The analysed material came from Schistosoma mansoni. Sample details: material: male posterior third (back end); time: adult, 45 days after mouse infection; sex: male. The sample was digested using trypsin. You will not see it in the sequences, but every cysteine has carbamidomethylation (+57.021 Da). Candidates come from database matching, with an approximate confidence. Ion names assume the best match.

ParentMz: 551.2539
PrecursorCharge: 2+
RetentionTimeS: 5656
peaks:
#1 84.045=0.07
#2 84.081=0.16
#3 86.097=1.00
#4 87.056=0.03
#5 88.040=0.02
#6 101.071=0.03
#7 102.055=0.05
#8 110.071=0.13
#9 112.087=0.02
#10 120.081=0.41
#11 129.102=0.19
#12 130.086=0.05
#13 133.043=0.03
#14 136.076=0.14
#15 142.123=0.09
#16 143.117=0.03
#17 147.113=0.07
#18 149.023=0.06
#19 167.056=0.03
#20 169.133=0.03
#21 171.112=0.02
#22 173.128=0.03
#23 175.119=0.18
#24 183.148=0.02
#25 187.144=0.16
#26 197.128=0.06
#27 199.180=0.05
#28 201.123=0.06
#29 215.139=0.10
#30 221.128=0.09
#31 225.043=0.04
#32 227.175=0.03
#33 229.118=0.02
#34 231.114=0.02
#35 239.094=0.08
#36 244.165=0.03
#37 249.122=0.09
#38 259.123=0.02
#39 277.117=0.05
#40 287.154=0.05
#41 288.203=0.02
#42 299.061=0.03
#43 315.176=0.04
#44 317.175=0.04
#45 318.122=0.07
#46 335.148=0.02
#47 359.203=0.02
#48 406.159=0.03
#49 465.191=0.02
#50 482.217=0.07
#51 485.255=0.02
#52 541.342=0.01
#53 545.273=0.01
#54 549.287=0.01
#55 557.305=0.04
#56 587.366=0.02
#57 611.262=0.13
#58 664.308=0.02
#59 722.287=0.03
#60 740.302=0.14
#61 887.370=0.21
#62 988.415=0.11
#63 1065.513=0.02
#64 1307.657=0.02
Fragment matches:
86.097 imm. L/I
120.081 imm. F
887.370 y6+
175.119 y1+
187.144 a2+
740.302 y5+
611.262 y4+
988.415 y7+
215.139 b2+
221.128 int. TF-CO
249.122 int. TF
482.217 y3+
84.045 imm. E-H2O
318.122 y2-NH3+
197.128 b2-H2O+
102.055 imm. E
277.117 int. FE
133.043 imm. C(cam)
722.287 y5-H2O+
406.159 int. FEE
112.087 imm. R-NH3
465.191 y3-NH3+
231.114 int. TF-H2O
335.148 y2+
Likeliest peptide: ITFEEFCR, secure, 99%
Modifications: only the fixed ones | Elemental formula: C49H72N12O15S | Calculated monoisotopic mass: 1100.4961 Da | Backbone bonds with an ion: 7 of 7 | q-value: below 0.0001 | Taxon: Schistosoma mansoni | Precursor neutral mass: 1100.493 Da | Residues the ladder does not order: none